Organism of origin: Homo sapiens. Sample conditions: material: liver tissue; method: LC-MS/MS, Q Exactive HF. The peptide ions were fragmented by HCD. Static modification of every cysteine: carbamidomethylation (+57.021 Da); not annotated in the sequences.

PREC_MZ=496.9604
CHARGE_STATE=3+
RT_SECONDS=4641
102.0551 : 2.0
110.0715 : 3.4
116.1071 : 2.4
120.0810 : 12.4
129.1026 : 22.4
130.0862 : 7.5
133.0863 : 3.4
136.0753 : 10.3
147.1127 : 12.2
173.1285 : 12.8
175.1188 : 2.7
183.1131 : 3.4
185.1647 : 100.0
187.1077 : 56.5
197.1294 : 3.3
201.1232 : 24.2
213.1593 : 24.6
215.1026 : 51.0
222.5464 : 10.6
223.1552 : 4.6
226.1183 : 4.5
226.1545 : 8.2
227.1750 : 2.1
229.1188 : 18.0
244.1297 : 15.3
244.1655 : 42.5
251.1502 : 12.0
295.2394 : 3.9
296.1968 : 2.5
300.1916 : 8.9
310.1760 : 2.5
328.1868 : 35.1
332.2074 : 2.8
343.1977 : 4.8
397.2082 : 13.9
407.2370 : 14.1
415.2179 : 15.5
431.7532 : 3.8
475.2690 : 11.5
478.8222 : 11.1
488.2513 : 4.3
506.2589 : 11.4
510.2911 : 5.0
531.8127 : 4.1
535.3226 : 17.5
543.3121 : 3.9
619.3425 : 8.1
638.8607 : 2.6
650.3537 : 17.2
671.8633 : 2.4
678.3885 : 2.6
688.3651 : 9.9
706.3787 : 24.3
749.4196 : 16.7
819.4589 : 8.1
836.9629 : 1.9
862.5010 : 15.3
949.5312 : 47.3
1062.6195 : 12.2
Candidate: VLDVISLVDKYPK - 0.99
Modifications: none; Formula: C70H117N15O20; Monoisotopic mass: 1487.8599 Da; Precursor error: -0.4 ppm; Matched intensity: 78%; Protein's organism: Homo sapiens
Fragment assignments: y1-H2O = 129.10; y1-NH3 = 130.09; imm(Y) = 136.08; y1 = 147.11; int IS-CO = 173.13; int IS-H2O = 183.11; a2 = 185.16; int DV-CO = 187.11; int IS = 201.12; b2 = 213.16; int DV = 215.10; y2-H2O = 226.15; int LD = 229.12; int DK = 244.13; y2 = 244.17; a3 = 300.19; b3-H2O = 310.18; b3 = 328.19; int VDK = 343.20; int DVIS = 415.22; y7^2 = 431.75; y8^2 = 475.27; int VDKY = 506.26; y9^2 = 531.81; y4 = 535.32; y11^2 = 638.86; y5 = 650.35; y6 = 749.42; y7 = 862.50; y8 = 949.53; y9 = 1062.62